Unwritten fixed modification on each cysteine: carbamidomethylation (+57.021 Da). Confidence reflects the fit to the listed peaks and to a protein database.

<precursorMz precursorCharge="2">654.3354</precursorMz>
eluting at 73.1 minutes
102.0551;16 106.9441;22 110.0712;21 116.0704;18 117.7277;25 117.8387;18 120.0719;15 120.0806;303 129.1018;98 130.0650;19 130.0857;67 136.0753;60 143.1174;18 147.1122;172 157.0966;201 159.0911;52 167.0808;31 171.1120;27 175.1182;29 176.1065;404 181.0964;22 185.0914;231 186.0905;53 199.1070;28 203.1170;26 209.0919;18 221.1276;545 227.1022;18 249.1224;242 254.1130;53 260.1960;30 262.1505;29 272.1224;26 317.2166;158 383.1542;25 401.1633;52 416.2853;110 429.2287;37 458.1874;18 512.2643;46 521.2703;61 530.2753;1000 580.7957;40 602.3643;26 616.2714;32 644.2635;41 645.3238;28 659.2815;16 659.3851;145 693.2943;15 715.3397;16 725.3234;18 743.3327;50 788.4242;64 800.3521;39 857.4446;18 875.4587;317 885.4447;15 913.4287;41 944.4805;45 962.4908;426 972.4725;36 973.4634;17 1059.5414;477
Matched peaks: 147.11 [y1], 260.20 [y2], 317.22 [y3], 416.29 [y4], 602.36 [y5], 659.39 [y6], 788.42 [y7], 875.46 [y8], 962.49 [y9], 1059.54 [y10], 530.28 [y10++], 580.80 [y11++], 249.12 [b2], 129.10 [y1-H2O], 130.09 [y1-NH3], 857.44 [y8-H2O], 429.23 [y8-H2O++], 944.48 [y9-H2O], 521.27 [y10-H2O++], 221.13 [a2], 645.32 [precursor-H2O++], 143.12 [internal GI-CO], 157.10 [internal VG], 167.08 [internal PS-H2O], 171.11 [internal GI], 181.10 [internal TP-H2O], 185.09 [internal PS], 199.11 [internal TP], 254.11 [internal PSS-H2O], 272.12 [internal PSS], 401.16 [internal PSSE], 458.19 [internal PSSEG], 644.26 [internal PSSEGW], 102.06 [imm. E], 120.08 [imm. F], 159.09 [imm. W]
Possible identities: {"FTPSSEGWVGIK": "99%"}
Chemical formula: C61H90N14O18; Calculated mass: 1306.6558 Da; Matched intensity: 82%; Bond coverage: 11 of 11; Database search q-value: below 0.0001; Protein: Phytochrome (AXG93_4343s1370, A0A176VU89); Residues: 1022-1033; Protein's organism: Marchantia polymorpha; Residues the ladder does not order: none

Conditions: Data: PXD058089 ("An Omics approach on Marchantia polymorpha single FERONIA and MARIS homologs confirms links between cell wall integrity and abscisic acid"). The analysed material came from Marchantia polymorpha. Recorded for this sample: run type: fraction series; material: thallus with rhizoids; pooled conditions: Tak-1, Tak-2, Mpfer-1, Mpmri-1; extract: strong cation exchange fractionation; fraction: SCX fraction 8. The peptides result from digestion with trypsin. Instrument: Q Exactive Plus, HCD.